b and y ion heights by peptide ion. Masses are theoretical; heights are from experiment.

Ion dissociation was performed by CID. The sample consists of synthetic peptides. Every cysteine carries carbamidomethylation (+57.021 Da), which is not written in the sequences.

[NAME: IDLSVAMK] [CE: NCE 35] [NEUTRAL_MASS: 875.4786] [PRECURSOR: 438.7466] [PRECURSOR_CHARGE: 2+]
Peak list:
147.113   20 (y1)
224.633   1 (y4^2+)
229.118   359 (b2)
268.149   1 (y5^2+)
278.153   22 (y2)
324.691   15 (y6^2+)
342.202   64 (b3)
349.190   56 (y3)
382.205   10 (y7^2+)
429.234   30 (b4)
448.259   69 (y4)
528.303   11 (b5)
535.291   272 (y5)
599.340   15 (b6)
648.375   999 (y6)
730.380   15 (b7)
763.402   314 (y7)

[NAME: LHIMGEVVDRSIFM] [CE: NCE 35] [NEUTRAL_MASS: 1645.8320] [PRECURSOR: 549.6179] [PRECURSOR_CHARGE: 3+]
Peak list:
251.150   7 (b2)
297.127   245 (y2)
327.176   3 (y5^2+)
341.173   3 (b6^2+)
364.234   6 (b3)
390.707   37 (b7^2+)
410.211   14 (y3)
434.223   67 (y7^2+)
440.241   84 (b8^2+)
483.758   33 (y8^2+)
495.275   9 (b4)
497.243   26 (y4)
497.755   20 (b9^2+)
575.805   68 (b10^2+)
576.790   9 (y10^2+)
619.322   91 (b11^2+)
642.310   18 (y11^2+)
653.344   19 (y5)
675.864   403 (b12^2+)
681.339   138 (b6)
749.398   999 (b13^2+)
767.381   7 (y13^2+)
768.371   87 (y6)
780.407   63 (b7)
867.439   45 (y7)
879.476   3 (b8)
966.508   3 (y8)
994.503   1 (b9)
1237.636   1 (b11)
1350.720   1 (b12)

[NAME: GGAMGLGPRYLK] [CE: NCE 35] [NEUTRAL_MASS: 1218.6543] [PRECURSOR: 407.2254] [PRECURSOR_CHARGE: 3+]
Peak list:
115.050   1 (b2)
147.113   5 (y1)
186.087   104 (b3)
212.134   1 (y3^2+)
260.197   3 (y2)
290.184   4 (y4^2+)
317.128   64 (b4)
338.711   16 (y5^2+)
367.221   99 (y6^2+)
374.149   11 (b5)
399.208   2 (b9^2+)
423.260   1 (y3)
423.763   65 (y7^2+)
452.274   999 (y8^2+)
480.740   9 (b10^2+)
487.233   29 (b6)
517.794   600 (y9^2+)
537.282   8 (b11^2+)
544.255   6 (b7)
553.313   439 (y10^2+)
579.361   1 (y4)
581.824   13 (y11^2+)
641.308   1 (b8)
676.414   1 (y5)
733.436   1 (y6)
846.520   1 (y7)
903.541   1 (y8)
960.472   1 (b10)

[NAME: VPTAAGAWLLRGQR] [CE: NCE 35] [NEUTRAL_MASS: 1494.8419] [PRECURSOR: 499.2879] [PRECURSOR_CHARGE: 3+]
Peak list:
152.092   1 (y2^2+)
175.119   4 (y1)
180.603   1 (y3^2+)
197.128   76 (b2)
258.654   2 (y4^2+)
298.176   19 (b3)
303.178   1 (y2)
315.196   9 (y5^2+)
360.199   6 (y3)
369.213   20 (b4)
371.738   8 (y6^2+)
440.250   26 (b5)
464.777   20 (y7^2+)
500.296   1 (y8^2+)
516.300   1 (y4)
528.807   184 (y9^2+)
564.325   279 (y10^2+)
568.309   5 (b7)
568.832   5 (b11^2+)
599.844   224 (y11^2+)
629.384   4 (y5)
650.368   999 (y12^2+)
661.372   4 (b13^2+)
698.894   346 (y13^2+)
742.468   1 (y6)
754.388   2 (b8)
867.472   2 (b9)
1127.643   1 (y10)
1136.657   1 (b11)

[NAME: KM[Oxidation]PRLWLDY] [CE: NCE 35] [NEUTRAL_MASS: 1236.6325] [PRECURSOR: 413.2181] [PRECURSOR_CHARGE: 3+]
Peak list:
182.081   202 (y1)
187.099   1 (b3^2+)
265.149   2 (b4^2+)
276.138   1 (b2)
297.108   49 (y2)
321.691   9 (b5^2+)
373.190   2 (b3)
414.731   2 (b6^2+)
433.232   1 (y6^2+)
471.273   145 (b7^2+)
481.758   1 (y7^2+)
528.787   999 (b8^2+)
529.292   502 (b4)
555.276   2 (y8^2+)
596.271   1 (y4)
642.376   2 (b5)
828.455   1 (b6)
941.539   1 (b7)
962.509   1 (y7)
1056.566   1 (b8)
1109.545   1 (y8)

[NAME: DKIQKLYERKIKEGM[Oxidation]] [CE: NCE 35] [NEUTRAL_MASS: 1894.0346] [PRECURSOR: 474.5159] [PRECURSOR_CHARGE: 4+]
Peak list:
166.053   25 (y1)
205.127   4 (b5^3+)
223.075   24 (y2)
241.135   19 (y6^3+)
243.140   9 (b4^2+)
244.129   74 (b2)
293.169   53 (y7^3+)
307.187   12 (b5^2+)
336.183   12 (y8^3+)
340.190   40 (b8^3+)
352.117   30 (y3)
357.213   81 (b3)
361.199   10 (y6^2+)
363.729   162 (b6^2+)
390.538   42 (y9^3+)
392.224   35 (b9^3+)
428.232   989 (y10^3+)
434.922   34 (b10^3+)
439.250   184 (y7^2+)
445.261   98 (b7^2+)
470.931   1 (y11^3+)
480.212   35 (y4)
485.272   62 (b4)
503.771   263 (y8^2+)
513.617   139 (y12^3+)
515.315   37 (b12^3+)
577.337   284 (b14^3+)
585.303   999 (y9^2+)
587.833   51 (b9^2+)
593.296   35 (y5)
594.010   147 (y14^3+)
613.367   223 (b5)
641.845   935 (y10^2+)
651.880   13 (b10^2+)
705.892   375 (y11^2+)
708.422   13 (b11^2+)
721.391   24 (y6)
726.451   7 (b6)
769.922   56 (y12^2+)
772.470   3 (b12^2+)
826.464   2 (y13^2+)
836.991   1 (b13^2+)
877.492   4 (y7)
1006.535   1 (y8)
1018.557   7 (b8)
1169.598   1 (y9)

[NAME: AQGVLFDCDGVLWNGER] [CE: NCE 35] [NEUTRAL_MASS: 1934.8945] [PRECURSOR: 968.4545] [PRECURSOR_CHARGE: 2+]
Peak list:
304.162   10 (y2)
356.193   72 (b4)
361.183   107 (y3)
469.277   70 (b5)
475.226   367 (y4)
523.257   7 (y9^2+)
603.272   13 (y10^2+)
616.345   78 (b6)
660.786   38 (y11^2+)
661.305   837 (y5)
731.372   134 (b7)
734.320   38 (y12^2+)
774.389   999 (y6)
790.862   58 (y13^2+)
840.396   51 (y14^2+)
868.907   245 (y15^2+)
873.458   106 (y7)
891.403   57 (b8)
930.479   396 (y8)
932.936   66 (y16^2+)
1006.430   173 (b9)
1045.506   205 (y9)
1063.451   30 (b10)
1162.520   342 (b11)
1205.537   366 (y10)
1275.604   246 (b12)
1320.564   613 (y11)
1461.683   145 (b13)
1467.632   549 (y12)
1575.726   57 (b14)
1580.716   367 (y13)
1632.748   9 (b15)
1679.785   15 (y14)
1736.806   52 (y15)
1761.790   26 (b16)

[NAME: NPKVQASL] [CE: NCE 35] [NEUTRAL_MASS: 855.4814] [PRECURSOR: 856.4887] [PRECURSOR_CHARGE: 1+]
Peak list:
290.171   3 (y3)
340.198   89 (b3)
418.230   28 (y4)
439.266   348 (b4)
517.298   37 (y5)
567.325   203 (b5)
638.362   530 (b6)
645.393   999 (y6)
725.394   436 (b7)
742.446   259 (y7)

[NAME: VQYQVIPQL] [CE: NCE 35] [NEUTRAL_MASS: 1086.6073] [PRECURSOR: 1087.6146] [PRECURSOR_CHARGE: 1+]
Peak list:
357.213   43 (y3)
391.198   54 (b3)
470.297   41 (y4)
519.256   40 (b4)
569.366   9 (y5)
618.325   93 (b5)
697.424   30 (y6)
731.409   999 (b6)
828.461   14 (b7)
860.488   20 (y7)
956.520   72 (b8)
988.546   1 (y8)

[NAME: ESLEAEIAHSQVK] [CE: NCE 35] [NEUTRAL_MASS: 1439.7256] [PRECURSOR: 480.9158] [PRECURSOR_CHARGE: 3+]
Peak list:
147.113   5 (y1)
187.624   3 (y3^2+)
217.082   9 (b2)
231.140   2 (y4^2+)
246.181   7 (y2)
299.669   56 (y5^2+)
330.166   11 (b3)
374.240   7 (y3)
459.209   16 (b4)
461.272   27 (y4)
490.738   2 (b9^2+)
530.246   2 (b5)
534.254   6 (b10^2+)
556.291   999 (y10^2+)
598.283   64 (b11^2+)
598.331   64 (y5)
612.833   152 (y11^2+)
647.817   9 (b12^2+)
656.349   16 (y12^2+)
659.288   4 (b6)
669.368   36 (y6)
772.372   2 (b7)
782.452   15 (y7)
843.409   1 (b8)
911.495   1 (y8)
980.468   1 (b9)
982.532   1 (y9)
1111.574   1 (y10)
1195.559   1 (b11)

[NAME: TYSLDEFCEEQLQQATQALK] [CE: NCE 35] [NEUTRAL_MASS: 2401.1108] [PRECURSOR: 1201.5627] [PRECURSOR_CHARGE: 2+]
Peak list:
459.293   125 (y4)
465.234   9 (b4)
560.340   355 (y5)
580.261   57 (b5)
629.344   14 (y11^2+)
631.377   398 (y6)
709.304   55 (b6)
759.436   562 (y7)
847.414   21 (y14^2+)
856.372   103 (b7)
887.495   999 (y8)
911.936   17 (y15^2+)
969.449   58 (y16^2+)
1000.579   741 (y9)
1016.403   59 (b8)
1025.991   103 (y17^2+)
1069.507   290 (y18^2+)
1128.637   685 (y10)
1145.446   151 (b9)
1257.680   630 (y11)
1274.488   138 (b10)
1386.722   428 (y12)
1402.547   202 (b11)
1515.631   355 (b12)
1546.753   789 (y13)
1643.689   270 (b13)
1693.821   441 (y14)
1771.748   170 (b14)
1822.864   215 (y15)
1842.785   155 (b15)
1937.891   53 (y16)
1943.833   111 (b16)